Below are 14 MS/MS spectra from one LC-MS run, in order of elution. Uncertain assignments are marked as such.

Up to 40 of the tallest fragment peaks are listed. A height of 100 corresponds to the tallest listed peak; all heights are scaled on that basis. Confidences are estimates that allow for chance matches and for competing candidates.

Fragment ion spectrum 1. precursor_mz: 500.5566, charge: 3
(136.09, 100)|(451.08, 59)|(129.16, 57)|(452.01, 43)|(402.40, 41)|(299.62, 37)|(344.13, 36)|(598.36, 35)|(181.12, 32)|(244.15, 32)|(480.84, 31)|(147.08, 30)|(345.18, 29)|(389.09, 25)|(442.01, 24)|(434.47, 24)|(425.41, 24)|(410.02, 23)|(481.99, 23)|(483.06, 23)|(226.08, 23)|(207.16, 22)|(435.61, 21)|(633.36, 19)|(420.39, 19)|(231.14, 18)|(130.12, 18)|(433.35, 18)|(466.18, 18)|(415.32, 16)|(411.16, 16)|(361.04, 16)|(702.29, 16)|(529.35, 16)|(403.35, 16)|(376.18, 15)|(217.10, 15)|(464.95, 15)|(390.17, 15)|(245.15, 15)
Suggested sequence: ENYQFSS(ph)STTKK
Estimated confidence: 25%
Alternative assignments: ENYQFSSS(ph)TTKK 25%; ENYQFS(ph)SSTTKK 15%; ENYQFSSST(ph)TKK 15%; none of these 20%
The peaks do not settle the modification site.
Assigned peaks (first sequence): y1-H2O+ 129.16 | imm. Y 136.09 | y1+ 147.08 | b2-H2O+ 226.08 | b2+ 244.15 | y3+ 376.18 | b3-H2O+ 389.09 | y7++ 410.02 | y8-H3PO4++ 434.47 | y6-H3PO4+ 633.36

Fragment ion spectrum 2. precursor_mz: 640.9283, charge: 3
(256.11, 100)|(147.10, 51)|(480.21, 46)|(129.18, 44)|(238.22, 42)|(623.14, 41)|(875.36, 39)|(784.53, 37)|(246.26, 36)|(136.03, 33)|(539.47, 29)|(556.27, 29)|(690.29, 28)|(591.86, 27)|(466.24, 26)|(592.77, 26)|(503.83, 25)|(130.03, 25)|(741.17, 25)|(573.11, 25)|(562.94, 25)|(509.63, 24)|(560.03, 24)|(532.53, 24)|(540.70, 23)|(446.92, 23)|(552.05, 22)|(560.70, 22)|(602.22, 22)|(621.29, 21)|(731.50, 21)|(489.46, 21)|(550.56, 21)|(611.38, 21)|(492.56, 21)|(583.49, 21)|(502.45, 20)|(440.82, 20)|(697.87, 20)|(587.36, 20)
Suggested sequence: S(ph)GESSNSDAMGKDDDVVK
Estimated confidence: 65%
Alternative assignments: SGES(ph)SNSDAMGKDDDVVK 15%; SGESS(ph)NSDAMGKDDDVVK 10%; SGESSNS(ph)DAMGKDDDVVK 5%
The peaks do not settle the modification site.
Assigned peaks (first sequence): y1-H2O+ 129.18 | y1+ 147.10 | y2+ 246.26 | b3-H3PO4+ 256.11 | y9++ 503.83 | y10++ 539.47 | b11++ 552.05 | y6+ 690.29 | b14++ 731.50 | y14++ 741.17 | y15++ 784.53 | y8+ 875.36

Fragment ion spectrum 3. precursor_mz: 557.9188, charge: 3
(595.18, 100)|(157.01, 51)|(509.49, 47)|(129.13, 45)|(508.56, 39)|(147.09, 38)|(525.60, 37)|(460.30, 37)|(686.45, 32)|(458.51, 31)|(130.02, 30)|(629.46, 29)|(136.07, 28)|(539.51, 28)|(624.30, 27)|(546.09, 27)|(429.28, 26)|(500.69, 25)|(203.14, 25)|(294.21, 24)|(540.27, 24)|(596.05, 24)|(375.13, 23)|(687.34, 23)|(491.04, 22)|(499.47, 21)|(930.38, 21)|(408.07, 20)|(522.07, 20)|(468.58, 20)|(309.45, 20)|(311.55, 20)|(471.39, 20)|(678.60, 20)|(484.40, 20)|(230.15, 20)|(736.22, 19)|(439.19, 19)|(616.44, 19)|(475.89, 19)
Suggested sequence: SDNS(ph)PPKLESENFK
Estimated confidence: 98%
Alternative assignments: none found
Assigned peaks: y1-H2O+ 129.13 | y1+ 147.09 | b2+ 203.14 | y2+ 294.21 | y3+ 408.07 | b8++ 460.30 | b9-H3PO4++ 475.89 | p-H3PO4+++ 525.60 | y10++ 595.18 | y5+ 624.30 | y11-H3PO4++ 629.46 | y11++ 678.60 | y12-H3PO4++ 686.45

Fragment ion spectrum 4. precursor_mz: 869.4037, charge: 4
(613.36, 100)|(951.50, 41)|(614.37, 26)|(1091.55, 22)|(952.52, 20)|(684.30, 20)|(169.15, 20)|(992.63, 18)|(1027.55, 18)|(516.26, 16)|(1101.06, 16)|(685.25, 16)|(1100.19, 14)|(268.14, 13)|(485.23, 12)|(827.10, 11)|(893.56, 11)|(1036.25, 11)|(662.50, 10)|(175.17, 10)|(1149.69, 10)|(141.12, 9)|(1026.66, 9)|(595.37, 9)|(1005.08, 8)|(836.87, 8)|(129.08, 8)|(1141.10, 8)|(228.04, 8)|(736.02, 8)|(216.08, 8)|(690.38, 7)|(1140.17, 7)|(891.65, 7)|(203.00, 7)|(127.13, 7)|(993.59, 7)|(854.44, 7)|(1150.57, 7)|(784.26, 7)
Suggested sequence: AMNTPEGKNESFHDNLS(ph)ESQVQPAVAPPNTGK
Estimated confidence: 40%
Alternative assignments: AMNTPEGKNESFHDNLSES(ph)QVQPAVAPPNTGK 25%; AMNT(ph)PEGKNESFHDNLSESQVQPAVAPPNTGK 10%; AMNTPEGKNES(ph)FHDNLSESQVQPAVAPPNTGK 10%
The peaks do not settle the modification site.
Assigned peaks (first sequence): y1-H2O+ 129.08 | a2+ 175.17 | b2+ 203.00 | y5+ 516.26 | y6-H2O+ 595.37 | y6+ 613.36 | y6+ iso1 614.37 | y7+ 684.30 | y9+ 854.44 | b16++ 893.56 | y10+ 951.50 | y10+ iso1 952.52 | b18-H3PO4++ 992.63 | b19-H3PO4++ or y20-H3PO4++ 1036.25 | y30+++ or b30+++ 1091.55 | b20-H3PO4++ 1100.19 | b20-H2O++ 1140.17 | b21-H3PO4++ or y21-H2O++ 1149.69

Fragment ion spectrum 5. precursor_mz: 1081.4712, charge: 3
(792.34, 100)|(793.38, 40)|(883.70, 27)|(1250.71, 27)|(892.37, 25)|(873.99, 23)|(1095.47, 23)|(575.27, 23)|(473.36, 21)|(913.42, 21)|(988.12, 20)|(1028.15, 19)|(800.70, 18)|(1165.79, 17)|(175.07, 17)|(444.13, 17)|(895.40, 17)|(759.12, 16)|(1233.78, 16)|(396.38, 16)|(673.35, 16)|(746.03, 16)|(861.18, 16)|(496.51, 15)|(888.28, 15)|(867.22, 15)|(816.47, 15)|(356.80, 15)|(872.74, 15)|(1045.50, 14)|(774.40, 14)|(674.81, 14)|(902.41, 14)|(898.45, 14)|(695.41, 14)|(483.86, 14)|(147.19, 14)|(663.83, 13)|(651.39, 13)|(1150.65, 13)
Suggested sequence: TGS(ph)PHLPQGTMDAEQTNM(ox)GTNSVPTSSASSR
Estimated confidence: 70%
Alternative assignments: TGS(ph)PHLPQGTM(ox)DAEQTNMGTNSVPTSSASSR 20%; none of these 10%
The peaks do not settle the modification site.
Assigned peaks (first sequence): y1+ 175.07 | b6-H3PO4+ 575.27 | b6+ 673.35 | y7+ 695.41 | y8-H2O+ 774.40 | y8+ 792.34 | y8+ iso1 793.38 | b8+ 898.45 | b18-H2O++ 988.12 | y13+ 1250.71

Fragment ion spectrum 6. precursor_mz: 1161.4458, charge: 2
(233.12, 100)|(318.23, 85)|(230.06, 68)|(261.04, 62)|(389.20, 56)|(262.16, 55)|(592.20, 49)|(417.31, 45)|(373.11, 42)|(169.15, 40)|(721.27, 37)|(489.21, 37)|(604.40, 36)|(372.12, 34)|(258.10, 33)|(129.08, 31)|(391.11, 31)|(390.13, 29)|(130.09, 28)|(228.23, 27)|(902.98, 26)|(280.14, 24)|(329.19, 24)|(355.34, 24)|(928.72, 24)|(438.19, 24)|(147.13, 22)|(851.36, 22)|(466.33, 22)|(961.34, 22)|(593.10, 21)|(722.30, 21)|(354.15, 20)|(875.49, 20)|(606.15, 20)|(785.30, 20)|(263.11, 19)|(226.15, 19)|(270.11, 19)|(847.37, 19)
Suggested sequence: DNVGNS(ph)SDTEDM(ox)DEIDVQDK
Estimated confidence: 40%
Alternative assignments: DNVGNSS(ph)DTEDM(ox)DEIDVQDK 30%; DNVGNSSDT(ph)EDM(ox)DEIDVQDK 20%
The peaks do not settle the modification site.
Assigned peaks (first sequence): y1-H2O+ 129.08 | y1+ 147.13 | b2+ 230.06 | b3+ 329.19 | y4+ 489.21 | y5+ 604.40 | y13++ 785.30 | b8-H2O+ 851.36 | y15-H2O++ 902.98 | y8+ 961.34

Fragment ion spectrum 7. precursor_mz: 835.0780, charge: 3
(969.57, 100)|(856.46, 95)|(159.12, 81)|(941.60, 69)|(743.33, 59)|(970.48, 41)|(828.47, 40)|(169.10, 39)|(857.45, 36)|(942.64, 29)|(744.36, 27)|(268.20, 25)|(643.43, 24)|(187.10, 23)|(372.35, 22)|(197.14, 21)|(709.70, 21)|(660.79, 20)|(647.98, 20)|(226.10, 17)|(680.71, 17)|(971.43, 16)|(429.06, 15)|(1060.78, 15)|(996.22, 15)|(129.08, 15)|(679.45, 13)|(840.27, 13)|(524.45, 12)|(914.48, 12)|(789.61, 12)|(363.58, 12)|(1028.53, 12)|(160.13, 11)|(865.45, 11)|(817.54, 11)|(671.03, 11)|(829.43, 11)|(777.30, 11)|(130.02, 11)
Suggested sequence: RNQSSLGLIPVASATSNTS(ph)S(ph)PKK
Estimated confidence: 15%
Alternative assignments: RNQSSLGLIPVAS(ph)ATSNTSS(ph)PKK 10%; RNQSSLGLIPVASATS(ph)NTSS(ph)PKK 10%; RNQSSLGLIPVASATSNT(ph)SS(ph)PKK 5%; none of these 60%
The peaks do not settle the modification site.
Assigned peaks (first sequence): a1+ or y1-H2O+ 129.08 | y3+ 372.35 | b8++ 429.06 | y12-H2O++ 660.79 | b7+ 743.33 | b7+ iso1 744.36 | b8+ 856.46 | b8+ iso1 857.45 | a9+ 941.60 | b9+ 969.57 | b9+ iso1 970.48

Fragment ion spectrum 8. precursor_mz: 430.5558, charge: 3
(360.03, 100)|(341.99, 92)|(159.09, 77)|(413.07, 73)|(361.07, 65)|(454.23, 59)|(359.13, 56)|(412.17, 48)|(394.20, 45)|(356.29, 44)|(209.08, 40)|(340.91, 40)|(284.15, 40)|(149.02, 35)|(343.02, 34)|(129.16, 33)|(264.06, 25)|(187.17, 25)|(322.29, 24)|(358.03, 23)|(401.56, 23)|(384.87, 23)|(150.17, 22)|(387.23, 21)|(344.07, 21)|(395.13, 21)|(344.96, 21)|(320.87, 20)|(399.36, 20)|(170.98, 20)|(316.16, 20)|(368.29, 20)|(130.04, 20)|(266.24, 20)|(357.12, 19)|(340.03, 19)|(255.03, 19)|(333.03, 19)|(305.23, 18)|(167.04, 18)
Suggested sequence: unknown

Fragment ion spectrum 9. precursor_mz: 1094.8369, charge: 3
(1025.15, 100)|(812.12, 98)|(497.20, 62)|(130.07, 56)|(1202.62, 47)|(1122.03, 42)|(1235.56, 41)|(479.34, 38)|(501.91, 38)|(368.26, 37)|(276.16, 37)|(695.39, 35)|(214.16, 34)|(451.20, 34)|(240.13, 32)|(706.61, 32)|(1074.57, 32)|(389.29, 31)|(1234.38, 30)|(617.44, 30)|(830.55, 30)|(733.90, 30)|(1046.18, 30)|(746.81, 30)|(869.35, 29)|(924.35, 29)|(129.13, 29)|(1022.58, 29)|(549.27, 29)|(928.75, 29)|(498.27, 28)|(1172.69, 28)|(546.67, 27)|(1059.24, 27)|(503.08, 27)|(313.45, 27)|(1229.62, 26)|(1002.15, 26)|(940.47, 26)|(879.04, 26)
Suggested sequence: no peptide assigned

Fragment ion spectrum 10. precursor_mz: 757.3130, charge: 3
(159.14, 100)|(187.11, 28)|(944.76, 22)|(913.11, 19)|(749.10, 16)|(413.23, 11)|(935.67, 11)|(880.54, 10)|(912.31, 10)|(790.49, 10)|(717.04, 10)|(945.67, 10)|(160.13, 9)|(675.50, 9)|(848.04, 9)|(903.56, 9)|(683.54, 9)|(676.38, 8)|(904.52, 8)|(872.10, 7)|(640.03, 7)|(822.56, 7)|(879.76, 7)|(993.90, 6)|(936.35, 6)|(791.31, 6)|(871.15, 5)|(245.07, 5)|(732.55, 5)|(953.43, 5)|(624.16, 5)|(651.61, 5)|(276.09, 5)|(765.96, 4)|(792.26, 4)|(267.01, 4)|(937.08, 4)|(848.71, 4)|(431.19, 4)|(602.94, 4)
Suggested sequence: no peptide assigned

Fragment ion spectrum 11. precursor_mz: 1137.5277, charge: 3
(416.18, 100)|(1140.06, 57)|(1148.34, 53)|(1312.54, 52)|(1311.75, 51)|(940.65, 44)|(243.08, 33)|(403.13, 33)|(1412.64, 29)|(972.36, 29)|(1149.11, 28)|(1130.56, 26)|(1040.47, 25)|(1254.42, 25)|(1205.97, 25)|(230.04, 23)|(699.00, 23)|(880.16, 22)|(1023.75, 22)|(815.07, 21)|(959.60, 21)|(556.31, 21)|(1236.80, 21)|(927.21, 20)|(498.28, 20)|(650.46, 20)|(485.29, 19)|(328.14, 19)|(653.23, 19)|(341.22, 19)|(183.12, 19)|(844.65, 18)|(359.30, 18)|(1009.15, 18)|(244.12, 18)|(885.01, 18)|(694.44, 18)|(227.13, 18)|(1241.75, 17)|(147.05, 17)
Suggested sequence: IEC(cam)SSNPDDPIRVTTPMGTTTVNNNIS(ph)PSGR
Estimated confidence: 85%
Alternative assignments: none of these 15%
Assigned peaks: b2+ 243.08 | b3+ 403.13 | y4+ 416.18 | y5-H3PO4+ 485.29 | y15++ 815.07 | y9-H3PO4+ 940.65 | y21++ or y22-H3PO4++ 1148.34 | y23-H3PO4++ 1205.97 | y12-H3PO4+ 1241.75 | y23++ 1254.42 | y24++ 1312.54

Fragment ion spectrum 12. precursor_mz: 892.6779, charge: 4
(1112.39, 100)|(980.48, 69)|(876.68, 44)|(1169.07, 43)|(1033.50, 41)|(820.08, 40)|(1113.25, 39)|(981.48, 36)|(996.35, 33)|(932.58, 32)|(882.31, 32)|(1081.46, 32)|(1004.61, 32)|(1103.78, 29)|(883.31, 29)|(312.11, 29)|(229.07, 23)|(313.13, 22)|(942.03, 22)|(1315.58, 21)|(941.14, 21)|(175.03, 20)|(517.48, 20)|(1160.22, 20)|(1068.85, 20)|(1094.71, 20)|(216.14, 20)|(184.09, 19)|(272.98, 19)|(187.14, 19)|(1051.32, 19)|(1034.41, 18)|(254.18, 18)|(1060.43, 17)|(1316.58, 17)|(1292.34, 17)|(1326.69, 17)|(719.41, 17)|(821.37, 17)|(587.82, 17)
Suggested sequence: NNTMTS(ph)AVSDMLSQQQLNLQHLHNLQQHTR
Estimated confidence: 35%
Alternative assignments: NNTMTSAVS(ph)DMLSQQQLNLQHLHNLQQHTR 25%; NNTMT(ph)SAVSDMLSQQQLNLQHLHNLQQHTR 20%; NNT(ph)MTSAVSDMLSQQQLNLQHLHNLQQHTR 10%; none of these 10%
The peaks do not settle the modification site.
Assigned peaks (first sequence): y1+ 175.03 | b2+ 229.07 | b3-H2O+ 312.11 | y8++ 517.48 | y13++ 820.08 | y14++ 876.68 | b8-NH3+ 882.31 | y16++ 1004.61 | y8+ 1033.50 | y8+ iso1 1034.41 | y17++ 1068.85 | y28-H3PO4+++ 1081.46 | y18++ 1112.39 | y19++ 1169.07

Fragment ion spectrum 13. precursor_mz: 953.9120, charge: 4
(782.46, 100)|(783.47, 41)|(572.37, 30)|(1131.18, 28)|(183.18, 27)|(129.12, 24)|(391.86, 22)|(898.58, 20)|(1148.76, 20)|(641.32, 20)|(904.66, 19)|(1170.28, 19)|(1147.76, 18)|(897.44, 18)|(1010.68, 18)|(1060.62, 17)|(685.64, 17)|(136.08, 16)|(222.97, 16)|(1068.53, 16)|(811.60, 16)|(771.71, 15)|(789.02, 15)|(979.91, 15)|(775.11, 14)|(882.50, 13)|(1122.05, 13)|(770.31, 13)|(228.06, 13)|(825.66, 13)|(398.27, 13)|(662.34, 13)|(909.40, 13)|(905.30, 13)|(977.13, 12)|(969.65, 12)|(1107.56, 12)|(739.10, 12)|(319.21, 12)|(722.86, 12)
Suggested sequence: not identified

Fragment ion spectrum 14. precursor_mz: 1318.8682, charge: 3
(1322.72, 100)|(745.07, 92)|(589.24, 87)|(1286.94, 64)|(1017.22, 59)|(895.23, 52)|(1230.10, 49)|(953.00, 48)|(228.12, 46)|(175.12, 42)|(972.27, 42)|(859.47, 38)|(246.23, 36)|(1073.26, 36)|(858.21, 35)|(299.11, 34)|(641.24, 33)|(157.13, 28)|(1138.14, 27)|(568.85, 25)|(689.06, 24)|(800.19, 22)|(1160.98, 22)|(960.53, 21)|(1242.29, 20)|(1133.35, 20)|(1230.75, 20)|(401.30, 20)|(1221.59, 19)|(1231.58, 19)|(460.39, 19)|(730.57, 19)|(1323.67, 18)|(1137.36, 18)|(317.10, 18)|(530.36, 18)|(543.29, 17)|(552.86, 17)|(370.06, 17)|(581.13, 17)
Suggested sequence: SSAAAS(ph)DNDSIDAIS(ph)DLEEDANDGLVDRDEDEGVER
Estimated confidence: 35%
Alternative assignments: SSAAASDNDS(ph)IDAIS(ph)DLEEDANDGLVDRDEDEGVER 35%; SS(ph)AAASDNDSIDAIS(ph)DLEEDANDGLVDRDEDEGVER 10%; S(ph)SAAASDNDSIDAIS(ph)DLEEDANDGLVDRDEDEGVER 5%; none of these 15%
The peaks do not settle the modification site.
Assigned peaks (first sequence): y1-H2O+ or b2-H2O+ 157.13 | y1+ or b2+ 175.12 | b3-H2O+ 228.12 | b3+ 246.23 | b4-H2O+ 299.11 | b4+ 317.10 | b5-H2O+ 370.06 | b9-H3PO4++ 401.30 | y4+ 460.39 | y9++ 552.86 | y5+ 589.24 | y13++ 745.07 | y15++ 859.47 | y16++ 895.23 | y25+++ or b18-H2O++ 953.00 | y18++ 1017.22 | y20++ 1138.14 | y22-H3PO4++ 1230.10

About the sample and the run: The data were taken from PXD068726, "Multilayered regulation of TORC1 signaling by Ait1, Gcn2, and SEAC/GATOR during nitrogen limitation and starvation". The sample was prepared from Saccharomyces cerevisiae. Digest: trypsin. The instrument used was Orbitrap Fusion Lumos. Expect fragment mass errors of up to 0.5 m/z.